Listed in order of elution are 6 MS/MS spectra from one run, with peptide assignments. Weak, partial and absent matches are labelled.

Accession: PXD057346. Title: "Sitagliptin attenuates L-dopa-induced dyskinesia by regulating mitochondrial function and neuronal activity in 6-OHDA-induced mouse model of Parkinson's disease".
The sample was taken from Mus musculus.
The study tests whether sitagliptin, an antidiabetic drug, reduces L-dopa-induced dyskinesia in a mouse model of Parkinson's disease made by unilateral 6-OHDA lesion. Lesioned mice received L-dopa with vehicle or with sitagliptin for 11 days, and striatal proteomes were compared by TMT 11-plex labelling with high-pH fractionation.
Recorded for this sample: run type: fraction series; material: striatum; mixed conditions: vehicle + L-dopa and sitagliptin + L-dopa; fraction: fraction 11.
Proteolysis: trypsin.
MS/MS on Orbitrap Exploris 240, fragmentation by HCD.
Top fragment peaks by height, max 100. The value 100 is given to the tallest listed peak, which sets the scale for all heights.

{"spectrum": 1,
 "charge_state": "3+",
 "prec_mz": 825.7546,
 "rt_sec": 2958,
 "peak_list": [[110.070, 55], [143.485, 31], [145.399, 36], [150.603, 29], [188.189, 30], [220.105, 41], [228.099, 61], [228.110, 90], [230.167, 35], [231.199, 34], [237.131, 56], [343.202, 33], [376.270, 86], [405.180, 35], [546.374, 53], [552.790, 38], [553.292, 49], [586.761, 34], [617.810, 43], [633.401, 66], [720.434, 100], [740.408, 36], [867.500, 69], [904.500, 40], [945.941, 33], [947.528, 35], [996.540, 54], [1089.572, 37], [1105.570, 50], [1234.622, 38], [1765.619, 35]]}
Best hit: VHGLRNVQAEEM[+15.9949]VEFSSGLK[+229.1629]
Conf.: 0.90
Modifications: oxidation on M12 and a TMT 6/10/11-plex tag on K20 | Theoretical neutral mass: 2474.2790 Da | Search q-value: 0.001
Peak assignments: y5 at 720.434, y1 at 376.270, y6 at 867.500, y4 at 633.401, b2 at 237.131, H immonium at 110.070, y7 at 996.540, y3 at 546.374, b10^2 iso1 at 553.292, b8 at 904.500, b10^2 at 552.790, intact tag at 230.167

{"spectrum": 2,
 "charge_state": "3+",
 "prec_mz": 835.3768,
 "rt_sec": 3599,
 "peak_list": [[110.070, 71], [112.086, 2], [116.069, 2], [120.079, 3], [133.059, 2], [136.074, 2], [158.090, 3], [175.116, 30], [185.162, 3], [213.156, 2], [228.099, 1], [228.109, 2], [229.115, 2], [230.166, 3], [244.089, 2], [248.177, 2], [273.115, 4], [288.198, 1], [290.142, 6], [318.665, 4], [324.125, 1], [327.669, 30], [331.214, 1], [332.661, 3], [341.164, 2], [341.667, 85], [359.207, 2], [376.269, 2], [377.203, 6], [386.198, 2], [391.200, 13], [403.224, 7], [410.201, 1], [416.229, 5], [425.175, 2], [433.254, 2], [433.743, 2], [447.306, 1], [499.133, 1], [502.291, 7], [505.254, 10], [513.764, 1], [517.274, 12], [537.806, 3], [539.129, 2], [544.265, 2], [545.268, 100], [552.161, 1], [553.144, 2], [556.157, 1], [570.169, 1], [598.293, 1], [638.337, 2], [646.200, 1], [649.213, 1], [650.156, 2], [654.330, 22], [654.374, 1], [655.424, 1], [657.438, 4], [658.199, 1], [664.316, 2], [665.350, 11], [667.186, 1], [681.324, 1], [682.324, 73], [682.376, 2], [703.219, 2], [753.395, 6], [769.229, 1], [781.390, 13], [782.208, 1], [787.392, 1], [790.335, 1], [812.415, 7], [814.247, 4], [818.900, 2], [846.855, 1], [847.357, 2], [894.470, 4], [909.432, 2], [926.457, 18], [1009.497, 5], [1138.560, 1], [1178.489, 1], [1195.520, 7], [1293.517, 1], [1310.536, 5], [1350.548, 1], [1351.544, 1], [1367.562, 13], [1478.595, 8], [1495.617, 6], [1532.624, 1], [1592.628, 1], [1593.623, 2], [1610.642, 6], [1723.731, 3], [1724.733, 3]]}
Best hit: [+229.1629]-EGEHVIDQGDD[-18.0106]GDNFYVIDR
Conf.: 0.45
Not ruled out: [+229.1629]-EGEHVIDQGDDGD[-18.0106]NFYVIDR, 0.45
Peak assignments (best match): b3 at 545.268, b4^2 at 341.667, b4 at 682.324, H immonium at 110.070, y1 at 175.116, a4 at 654.330, y7 at 926.457, b5 at 781.390, b5^2 at 391.200, y12 at 1367.562, a3 at 517.274, y5 at 665.350, b7^2 at 505.254, y13-NH3 at 1478.595, y4 at 502.291, y3 at 403.224, y10 at 1195.520, y6 at 812.415, y14 at 1610.642, y13 at 1495.617, a5 at 753.395, y2 at 290.142, b2 at 416.229, b7 at 1009.497, y11 at 1310.536, b6 at 894.470, y2-NH3 at 273.115, internal-VI-CO at 185.162, y15 iso1 at 1724.733, intact tag at 230.166, b4-H2O^2 at 332.661, y15 at 1723.731, F immonium at 120.079, y1-NH3 at 158.090, b14^2 iso1 at 847.357, b1 at 359.207, internal-VI at 213.156, y3-NH3 at 386.198, Y immonium at 136.074, y14-NH3 at 1593.623, internal-DQ at 244.089, y7-NH3 at 909.432, b4-H2O at 664.316, R-NH3 immonium at 112.086, internal-NFY at 425.175, internal-ID at 229.115, b14^2 at 846.855, y11-NH3 at 1293.517, internal-FYV at 410.201, y10-NH3 at 1178.489, y12-NH3 iso1 at 1351.544, y14-H2O at 1592.628, internal-GEH at 324.125, y12-NH3 at 1350.548, a1 at 331.214

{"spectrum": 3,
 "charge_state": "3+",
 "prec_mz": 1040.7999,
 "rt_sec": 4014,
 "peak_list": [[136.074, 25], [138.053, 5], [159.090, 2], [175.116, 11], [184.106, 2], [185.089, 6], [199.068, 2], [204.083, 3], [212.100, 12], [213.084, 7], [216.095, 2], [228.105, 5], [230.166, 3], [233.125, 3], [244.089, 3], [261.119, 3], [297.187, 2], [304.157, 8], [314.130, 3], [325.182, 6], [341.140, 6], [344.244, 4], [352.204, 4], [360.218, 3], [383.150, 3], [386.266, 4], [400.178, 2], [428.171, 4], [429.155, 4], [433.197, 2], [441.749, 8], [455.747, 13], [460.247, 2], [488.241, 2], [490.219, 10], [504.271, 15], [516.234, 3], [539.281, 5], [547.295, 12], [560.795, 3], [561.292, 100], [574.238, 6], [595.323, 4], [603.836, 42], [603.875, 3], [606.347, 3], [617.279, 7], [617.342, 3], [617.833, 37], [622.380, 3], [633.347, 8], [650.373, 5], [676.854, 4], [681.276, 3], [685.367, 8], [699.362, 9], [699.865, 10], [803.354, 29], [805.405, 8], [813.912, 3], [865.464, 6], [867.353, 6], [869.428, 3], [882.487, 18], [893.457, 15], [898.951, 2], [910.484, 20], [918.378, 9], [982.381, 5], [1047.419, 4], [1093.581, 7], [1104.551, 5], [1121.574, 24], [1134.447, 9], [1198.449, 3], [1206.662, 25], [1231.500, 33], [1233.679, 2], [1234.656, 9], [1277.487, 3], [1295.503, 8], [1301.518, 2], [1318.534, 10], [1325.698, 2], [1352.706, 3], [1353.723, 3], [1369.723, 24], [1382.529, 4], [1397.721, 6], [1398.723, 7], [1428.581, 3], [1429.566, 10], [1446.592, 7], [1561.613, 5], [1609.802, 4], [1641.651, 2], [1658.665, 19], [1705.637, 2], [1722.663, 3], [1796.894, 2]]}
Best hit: [+229.1629]-RYTPYPNLYPDQSPSEDWTM[+15.9949]EER selected as M+1
Conf.: 0.99
Modifications: a TMT 6/10/11-plex tag on the N-terminus and oxidation on M20 | Theoretical neutral mass: 3118.4181 Da | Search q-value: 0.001
Peak assignments: b7^2 at 561.292, b8^2 at 617.833, y10-CH4SO at 1231.500, y6-CH4SO at 803.354, Y immonium at 136.074, a8 at 1206.662, b7 at 1121.574, a9 at 1369.723, b5 at 910.484, y14-CH4SO at 1658.665, a5 at 882.487, b6^2 at 504.271, b5-NH3 at 893.457, b5^2 at 455.747, internal-PN at 212.100, y1 at 175.116, b9^2 iso1 at 699.865, y11-CH4SO at 1318.534, b9^2 at 699.362, y9-CH4SO at 1134.447, b8 at 1234.656, y7-CH4SO at 918.378, b3-NH3 at 633.347, y2 at 304.157, b11^2 at 805.405, y10 at 1295.503, internal-PD at 213.084, b9 iso1 at 1398.723, a7 at 1093.581, y12-CH4SO at 1446.592, y5-CH4SO at 617.279, internal-SP at 185.089, internal-PNL at 325.182, y5^2 at 341.140, y6 at 867.353, b9 at 1397.721, b3 at 650.373, b7-NH3 at 1104.551, y13-CH4SO at 1561.613, y7 at 982.381, internal-PSED at 429.155, y8-CH4SO at 1047.419, internal-PDQS at 428.171, b1 at 386.266, b11 at 1609.802, y11 at 1382.529, intact tag at 230.166, a3 at 622.380, y4-CH4SO at 516.234, internal-PY-CO at 233.125, internal-PY at 261.119, y10-H2O at 1277.487, y14 at 1722.663, y9 at 1198.449, y5 at 681.276, internal-DQ at 244.089, b12^2 at 869.428, internal-PSE at 314.130, internal-QS at 216.095, y14-NH3 at 1705.637, W immonium at 159.090, internal-YPNL at 488.241, internal-QSPS at 400.178, internal-PN-CO at 184.106, y3 at 433.197

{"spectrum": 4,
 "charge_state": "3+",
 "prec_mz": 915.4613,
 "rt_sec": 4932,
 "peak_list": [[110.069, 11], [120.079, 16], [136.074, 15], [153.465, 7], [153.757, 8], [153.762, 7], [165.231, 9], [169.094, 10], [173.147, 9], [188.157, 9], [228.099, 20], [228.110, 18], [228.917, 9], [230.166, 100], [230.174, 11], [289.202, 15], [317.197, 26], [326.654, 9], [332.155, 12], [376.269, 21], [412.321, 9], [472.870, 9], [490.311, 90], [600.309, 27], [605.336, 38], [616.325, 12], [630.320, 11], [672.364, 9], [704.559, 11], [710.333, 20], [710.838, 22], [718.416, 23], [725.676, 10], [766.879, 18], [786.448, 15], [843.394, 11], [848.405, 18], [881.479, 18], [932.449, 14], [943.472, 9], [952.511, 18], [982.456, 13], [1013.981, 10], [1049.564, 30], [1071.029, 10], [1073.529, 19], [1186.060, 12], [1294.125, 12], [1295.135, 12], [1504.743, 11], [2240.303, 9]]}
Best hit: [+229.1629]-SPADQDRFIC[+57.0215]IYPAYLN[+0.9840]NK[+229.1629]
Conf.: 0.99
Modifications: a TMT 6/10/11-plex tag on the N-terminus, carbamidomethylation on C10, deamidation on N17 and a TMT 6/10/11-plex tag on K19 | Theoretical neutral mass: 2743.4045 Da | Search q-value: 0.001
Peak assignments: intact tag at 230.166, y2 at 490.311, y3 at 605.336, y7 at 1049.564, b4 at 600.309, b1 at 317.197, y4 at 718.416, b10^2 iso1 at 710.838, y1 at 376.269, b10^2 at 710.333, b11^2 at 766.879, y5 at 881.479, y6 at 952.511, b12^2 at 848.405, F immonium at 120.079, a1 at 289.202, Y immonium at 136.074, b14^2 at 932.449, b7-NH3 at 982.456, internal-YPA at 332.155, b9^2 at 630.320, b6 at 843.394, b15^2 at 1013.981, internal-PA at 169.094

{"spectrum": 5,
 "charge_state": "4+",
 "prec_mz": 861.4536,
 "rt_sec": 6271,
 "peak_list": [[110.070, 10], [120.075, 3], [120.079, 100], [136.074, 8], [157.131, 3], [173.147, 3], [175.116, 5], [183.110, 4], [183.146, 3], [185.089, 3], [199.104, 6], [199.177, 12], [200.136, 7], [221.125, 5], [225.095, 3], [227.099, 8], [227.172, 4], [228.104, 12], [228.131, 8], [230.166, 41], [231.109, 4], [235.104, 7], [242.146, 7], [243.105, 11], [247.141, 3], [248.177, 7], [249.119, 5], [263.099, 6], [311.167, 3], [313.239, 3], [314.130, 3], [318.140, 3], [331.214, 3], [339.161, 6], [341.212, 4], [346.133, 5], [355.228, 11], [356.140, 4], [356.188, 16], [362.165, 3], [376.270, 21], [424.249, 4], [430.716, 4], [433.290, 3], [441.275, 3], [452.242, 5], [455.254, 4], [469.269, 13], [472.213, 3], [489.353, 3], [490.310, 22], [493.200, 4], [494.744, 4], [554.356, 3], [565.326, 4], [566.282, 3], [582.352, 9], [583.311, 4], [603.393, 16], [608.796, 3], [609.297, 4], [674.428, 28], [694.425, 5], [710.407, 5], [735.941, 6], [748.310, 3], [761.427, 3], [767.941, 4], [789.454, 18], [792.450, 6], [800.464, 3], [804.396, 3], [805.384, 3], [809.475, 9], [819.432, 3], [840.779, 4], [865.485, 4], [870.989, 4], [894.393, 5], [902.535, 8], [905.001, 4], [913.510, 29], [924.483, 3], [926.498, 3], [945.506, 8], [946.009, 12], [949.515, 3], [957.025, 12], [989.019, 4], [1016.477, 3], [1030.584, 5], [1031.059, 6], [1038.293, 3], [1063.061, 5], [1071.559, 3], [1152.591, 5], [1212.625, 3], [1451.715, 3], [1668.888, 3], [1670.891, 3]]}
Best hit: ILQNIQVFDFTFSPEEM[+15.9949]K[+229.1629]QLDALNK[+229.1629]
Conf.: 0.99
Modifications: oxidation on M17, a TMT 6/10/11-plex tag on K18 and a TMT 6/10/11-plex tag on K25 | Theoretical neutral mass: 3441.8260 Da | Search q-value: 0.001
Peak assignments: F immonium at 120.079, intact tag at 230.166, y12-CH4SO^2 at 913.510, y4 at 674.428, y2 at 490.310, y1 at 376.270, y5 at 789.454, internal-LQN at 356.188, y3 at 603.393, b4 at 469.269, y13-CH4SO^2 at 957.025, a2 at 199.177, y12^2 iso1 at 946.009, b3 at 355.228, internal-QN at 243.105, b5 at 582.352, b7 at 809.475, internal-NI at 228.131, internal-PE at 227.099, y12^2 at 945.506, y6 at 902.535, internal-FS at 235.104, internal-NI-CO at 200.136, internal-LQ at 242.146, y9-CH4SO^2 at 735.941, internal-FD at 263.099, internal-PE-CO at 199.104, b7-NH3 at 792.450, internal-FT-CO at 221.125, y8^2 at 694.425, b6 at 710.407, y7 at 1030.584, internal-FT at 249.119, b4-NH3 at 452.242, b2 at 227.172, internal-IQV at 341.212, y13^2 at 989.019, y9^2 at 767.941, internal-NIQV at 455.254, internal-FT-H2O at 231.109, internal-PEE at 356.140, b5-NH3 at 565.326, a4 at 441.275, a5 at 554.356, internal-SP at 185.089, internal-VFD at 362.165, internal-VF at 247.141, b9 at 1071.559, internal-SPE at 314.130

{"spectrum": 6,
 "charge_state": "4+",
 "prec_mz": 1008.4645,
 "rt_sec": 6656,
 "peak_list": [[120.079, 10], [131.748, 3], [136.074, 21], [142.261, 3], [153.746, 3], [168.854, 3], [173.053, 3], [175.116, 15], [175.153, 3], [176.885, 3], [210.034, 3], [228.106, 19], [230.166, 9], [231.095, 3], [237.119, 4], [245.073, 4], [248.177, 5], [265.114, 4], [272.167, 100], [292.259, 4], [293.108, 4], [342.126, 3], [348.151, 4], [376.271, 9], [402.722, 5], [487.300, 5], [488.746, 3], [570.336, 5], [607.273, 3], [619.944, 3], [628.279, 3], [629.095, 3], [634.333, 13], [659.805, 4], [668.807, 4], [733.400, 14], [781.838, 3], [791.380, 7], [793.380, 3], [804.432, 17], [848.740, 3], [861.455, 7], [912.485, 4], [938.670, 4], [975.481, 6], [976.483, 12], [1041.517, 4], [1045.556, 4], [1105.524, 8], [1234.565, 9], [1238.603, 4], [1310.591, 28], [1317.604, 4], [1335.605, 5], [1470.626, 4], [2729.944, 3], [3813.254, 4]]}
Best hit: [+229.1629]-TVGM[+15.9949]VAGDEETYEVFAELFDPVIQERHN[+0.9840]GYDPR selected as M+1
Conf.: 0.85
Not ruled out: [+229.1629]-TVGM[+15.9949]VAGDEETYEVFAELFDPVIQ[+0.9840]ERHNGYDPR selected as M+1, 0.05
Modifications: a TMT 6/10/11-plex tag on the N-terminus, oxidation on M4 and deamidation on N28 | Theoretical neutral mass: 4028.8941 Da
Peak assignments (best match): y2 at 272.167, Y immonium at 136.074, b6 at 804.432, y1 at 175.116, b5 at 733.400, b4 at 634.333, b8 at 976.483, F immonium at 120.079, b10 at 1234.565, intact tag at 230.166, b9 at 1105.524, b7 at 861.455, y13^2 at 791.380, b3 at 487.300, b11 at 1335.605, b4-CH4SO at 570.336, b8-CH4SO at 912.485, b11-H2O at 1317.604, internal-TY-CO at 237.119, internal-TY at 265.114, internal-FAE at 348.151, internal-YE at 293.108, internal-DE at 245.073, y5 at 607.273, internal-GD at 173.053, internal-ET at 231.095